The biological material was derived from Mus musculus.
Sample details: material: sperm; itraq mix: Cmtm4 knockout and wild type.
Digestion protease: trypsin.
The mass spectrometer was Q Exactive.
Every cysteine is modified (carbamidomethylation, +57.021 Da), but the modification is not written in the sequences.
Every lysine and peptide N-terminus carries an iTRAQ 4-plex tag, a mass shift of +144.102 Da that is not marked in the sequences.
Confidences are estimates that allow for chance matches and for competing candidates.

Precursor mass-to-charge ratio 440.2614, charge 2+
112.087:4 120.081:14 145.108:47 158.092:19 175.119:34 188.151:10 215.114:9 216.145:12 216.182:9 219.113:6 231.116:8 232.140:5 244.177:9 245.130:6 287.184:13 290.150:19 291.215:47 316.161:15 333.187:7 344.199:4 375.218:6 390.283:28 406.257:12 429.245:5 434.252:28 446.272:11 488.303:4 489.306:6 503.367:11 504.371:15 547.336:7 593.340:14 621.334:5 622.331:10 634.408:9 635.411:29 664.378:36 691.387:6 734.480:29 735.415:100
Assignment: AAFLTGR
Confidence: high, 99%
Close rivals: n/a
Modified residues: only the fixed ones; Molecular formula: C37[13C]3H66N11[15N]O10; Share of listed intensity explained: 46%; Cleavages seen: 6 of 6; Order not shown by the fragments: none
Fragment assignments:
112.087 4 immonium R-NH3
120.081 14 immonium F
145.108 47 whole tag
158.092 19 y1-NH3
175.119 34 y1
188.151 10 a1
215.114 9 y2-NH3
216.145 12 b1
216.182 9 ?
219.113 6 ?
231.116 8 ?
232.140 5 y2
244.177 9 ?
245.130 6 ?
287.184 13 b2
290.150 19 ?
291.215 47 ?
316.161 15 y3-NH3
333.187 7 y3
344.199 4 ?
375.218 6 ?
390.283 28 ?
406.257 12 a3
429.245 5 y4-NH3
434.252 28 b3
446.272 11 y4
488.303 4 ?
489.306 6 ?
503.367 11 ?
504.371 15 ?
547.336 7 b4
593.340 14 y5
621.334 5 ?
622.331 10 ?
634.408 9 ?
635.411 29 ?
664.378 36 y6
691.387 6 ?
734.480 29 ?
735.415 100 ?